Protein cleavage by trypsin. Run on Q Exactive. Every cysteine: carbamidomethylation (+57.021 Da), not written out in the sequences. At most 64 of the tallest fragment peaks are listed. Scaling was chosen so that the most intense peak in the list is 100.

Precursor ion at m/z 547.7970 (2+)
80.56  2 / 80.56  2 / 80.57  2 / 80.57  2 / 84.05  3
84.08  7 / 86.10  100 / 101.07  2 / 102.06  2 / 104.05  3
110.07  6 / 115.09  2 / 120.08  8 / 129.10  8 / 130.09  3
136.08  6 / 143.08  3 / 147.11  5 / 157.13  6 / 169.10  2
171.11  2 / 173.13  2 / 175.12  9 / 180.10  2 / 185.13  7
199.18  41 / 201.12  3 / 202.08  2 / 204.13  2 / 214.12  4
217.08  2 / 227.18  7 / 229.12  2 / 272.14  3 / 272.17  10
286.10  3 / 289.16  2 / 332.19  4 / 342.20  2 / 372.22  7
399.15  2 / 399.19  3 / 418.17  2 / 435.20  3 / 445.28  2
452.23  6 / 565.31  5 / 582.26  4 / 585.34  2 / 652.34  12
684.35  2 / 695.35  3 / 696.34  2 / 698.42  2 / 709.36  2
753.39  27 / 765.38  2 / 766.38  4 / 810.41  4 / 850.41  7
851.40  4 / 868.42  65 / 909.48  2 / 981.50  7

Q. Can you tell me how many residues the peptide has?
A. Peptide length = 9 residues.

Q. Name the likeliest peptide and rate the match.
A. LIDTSIYNR
Estimated confidence: firm, 99%

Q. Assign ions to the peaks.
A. 86.10 (imm. L/I); 136.08 (imm. Y); 173.13 (SI-CO internal); 175.12 (y(1)); 199.18 (a(2)); 201.12 (SI internal); 217.08 (DT internal); 227.18 (b(2)); 229.12 (ID internal); 272.14 (y(2)-NH3); 289.16 (y(2)); 342.20 (b(3)); 435.20 (y(3)-NH3); 452.23 (y(3)); 565.31 (y(4)); 652.34 (y(5)); 753.39 (y(6)); 850.41 (y(7)-H2O); 851.40 (y(7)-NH3); 868.42 (y(7)); 981.50 (y(8))

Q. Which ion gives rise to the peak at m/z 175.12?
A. For m/z 175.12, the assignment is y(1): the last residue (R), charge 1+.

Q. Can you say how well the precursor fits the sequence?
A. Calculated m/z 547.7957 implies an error of +2.4 ppm.

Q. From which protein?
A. Tetratricopeptide repeat protein (FUT82_00325, A0A0B7GUJ9, Treponema phagedenis), residues 302 to 310.